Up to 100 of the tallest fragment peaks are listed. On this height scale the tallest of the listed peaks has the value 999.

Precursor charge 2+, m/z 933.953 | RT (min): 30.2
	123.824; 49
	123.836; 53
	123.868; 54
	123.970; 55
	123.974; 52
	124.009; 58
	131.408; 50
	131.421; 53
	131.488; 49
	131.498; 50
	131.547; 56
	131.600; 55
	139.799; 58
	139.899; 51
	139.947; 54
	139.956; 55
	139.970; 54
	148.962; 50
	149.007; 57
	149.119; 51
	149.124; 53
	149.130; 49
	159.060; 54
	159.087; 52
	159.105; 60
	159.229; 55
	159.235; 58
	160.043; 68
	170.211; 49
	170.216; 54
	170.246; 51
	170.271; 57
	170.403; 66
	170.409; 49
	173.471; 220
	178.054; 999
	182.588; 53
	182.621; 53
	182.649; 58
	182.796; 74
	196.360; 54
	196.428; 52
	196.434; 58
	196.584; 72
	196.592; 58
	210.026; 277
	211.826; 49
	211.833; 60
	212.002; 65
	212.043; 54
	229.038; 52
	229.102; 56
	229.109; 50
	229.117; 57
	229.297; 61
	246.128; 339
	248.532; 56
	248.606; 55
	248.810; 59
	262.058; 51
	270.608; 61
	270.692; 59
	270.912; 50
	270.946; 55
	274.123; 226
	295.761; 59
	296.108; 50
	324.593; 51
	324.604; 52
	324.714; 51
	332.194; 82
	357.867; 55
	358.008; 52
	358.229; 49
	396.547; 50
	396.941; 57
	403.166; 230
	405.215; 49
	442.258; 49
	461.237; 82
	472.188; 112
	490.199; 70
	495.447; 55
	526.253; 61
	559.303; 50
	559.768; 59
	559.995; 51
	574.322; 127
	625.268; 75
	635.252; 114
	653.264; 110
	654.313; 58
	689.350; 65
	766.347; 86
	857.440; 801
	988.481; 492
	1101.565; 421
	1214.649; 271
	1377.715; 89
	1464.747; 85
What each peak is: 246.13 a2+; 274.12 b2+; 332.19 y3+; 403.17 b3+; 461.24 y4+; 472.19 b4-H2O+; 490.20 b4+; 526.25 int PADLE; 574.32 y5+; 625.27 a5+; 635.25 b5-H2O+; 653.26 b5+; 654.31 int PADLEQ; 689.35 y6+; 766.35 b6+; 857.44 y8+; 988.48 y9+; 1101.57 y10+; 1214.65 y11+; 1377.72 y12+; 1464.75 y13+
Possible identities:
#1 C(+57.02)LESYIIMPADLEQGK	0.99
Elemental formula: C81H131N19O27S2; Calculated mass: 1865.8903 Da; Cleavages seen: 11 of 15; Observed mass: 1865.891 Da; Specificity: one end was not made by the enzyme; Residues the ladder does not order: C1-L2, P9-A10, Q14-K16

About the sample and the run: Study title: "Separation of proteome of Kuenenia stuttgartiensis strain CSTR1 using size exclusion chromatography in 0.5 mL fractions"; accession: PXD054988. Sample: Candidatus Kuenenia stuttgartensis. French press lysis, SEC (Superdex 200, 100 mM ammonium bicarbonate), GAPDH internal standard, DTT/IAA, trypsin digestion, C18 desalting, nano-LC-MS/MS on Orbitrap Fusion, 60 min gradient. Recorded for this sample: run type: fraction series; strain: CSTR1; material: cell extract; extract: size exclusion fraction F17 (0.5 mL); fraction: F17. Enzyme used for proteolysis: trypsin. Spectra were acquired by HCD fragmentation; the instrument was Orbitrap Fusion.